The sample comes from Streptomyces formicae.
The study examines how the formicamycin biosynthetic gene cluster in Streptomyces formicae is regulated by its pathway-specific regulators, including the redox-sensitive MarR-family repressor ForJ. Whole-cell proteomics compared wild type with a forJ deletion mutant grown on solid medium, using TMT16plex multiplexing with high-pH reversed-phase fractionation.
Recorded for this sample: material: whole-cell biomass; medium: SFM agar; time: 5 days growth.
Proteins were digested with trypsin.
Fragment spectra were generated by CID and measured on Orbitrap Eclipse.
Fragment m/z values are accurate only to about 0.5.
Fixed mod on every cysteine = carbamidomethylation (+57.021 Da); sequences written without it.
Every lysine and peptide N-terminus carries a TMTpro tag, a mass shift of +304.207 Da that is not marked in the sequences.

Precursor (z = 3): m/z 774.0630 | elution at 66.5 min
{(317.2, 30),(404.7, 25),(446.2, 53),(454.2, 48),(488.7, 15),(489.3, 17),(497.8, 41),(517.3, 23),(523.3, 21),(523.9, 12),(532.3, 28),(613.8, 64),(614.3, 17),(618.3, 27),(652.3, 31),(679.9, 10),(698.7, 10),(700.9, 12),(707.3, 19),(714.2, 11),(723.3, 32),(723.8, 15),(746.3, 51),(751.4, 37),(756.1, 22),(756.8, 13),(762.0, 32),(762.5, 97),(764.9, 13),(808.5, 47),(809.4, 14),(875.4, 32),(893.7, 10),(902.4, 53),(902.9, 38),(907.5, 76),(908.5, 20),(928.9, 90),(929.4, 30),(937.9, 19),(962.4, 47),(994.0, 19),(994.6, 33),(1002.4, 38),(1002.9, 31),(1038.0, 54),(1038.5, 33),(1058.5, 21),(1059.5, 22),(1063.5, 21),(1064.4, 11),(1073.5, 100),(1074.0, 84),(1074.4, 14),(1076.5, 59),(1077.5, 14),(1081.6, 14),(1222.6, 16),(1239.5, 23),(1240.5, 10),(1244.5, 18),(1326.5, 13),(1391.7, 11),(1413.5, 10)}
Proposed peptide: ALYVGVSSYNSEQTAEAAR (0.99)
Modifications: only the fixed ones
Chemical formula: C94[13C]7H159N25[15N]2O35
Calculated mass: 2319.1667 Da
Mass error: +0.2 ppm
Matched intensity: 65%
Cleavages seen: 17 of 18
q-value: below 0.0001
Protein match: Putative ion channel subunit (KY5_5152c, A0A291QED4)
Protein's organism: Streptomyces formicae
Residues the ladder does not order: A1-L2
Assigned peaks:
{(317.2, 30) y3,(404.7, 25) b5(2+),(446.2, 53) y4,(454.2, 48) unassigned,(488.7, 15) unassigned,(489.3, 17) b2,(497.8, 41) unassigned,(517.3, 23) y5,(523.3, 21) unassigned,(523.9, 12) unassigned,(532.3, 28) unassigned,(613.8, 64) b9-18(2+),(614.3, 17) unassigned,(618.3, 27) y6,(652.3, 31) b3,(679.9, 10) b10(2+),(698.7, 10) unassigned,(700.9, 12) unassigned,(707.3, 19) y13(2+),(714.2, 11) unassigned,(723.3, 32) b11(2+),(723.8, 15) unassigned,(746.3, 51) y7,(751.4, 37) b4,(756.1, 22) unassigned,(756.8, 13) y14(2+),(762.0, 32) unassigned,(762.5, 97) unassigned,(764.9, 13) unassigned,(808.5, 47) b5,(809.4, 14) b5 isotope,(875.4, 32) y8,(893.7, 10) unassigned,(902.4, 53) b14(2+),(902.9, 38) unassigned,(907.5, 76) b6,(908.5, 20) b6 isotope,(928.9, 90) b15-18(2+),(929.4, 30) unassigned,(937.9, 19) b15(2+),(962.4, 47) y9,(994.0, 19) unassigned,(994.6, 33) b7,(1002.4, 38) b16(2+),(1002.9, 31) unassigned,(1038.0, 54) b17(2+),(1038.5, 33) unassigned,(1058.5, 21) y10-18,(1059.5, 22) y10-17,(1063.5, 21) b8-18,(1064.4, 11) b8-18 isotope,(1073.5, 100) b18(2+),(1074.0, 84) unassigned,(1074.4, 14) unassigned,(1076.5, 59) y10,(1077.5, 14) y10 isotope,(1081.6, 14) b8,(1222.6, 16) unassigned,(1239.5, 23) y11,(1240.5, 10) y11 isotope,(1244.5, 18) unassigned,(1326.5, 13) y12,(1391.7, 11) unassigned,(1413.5, 10) y13}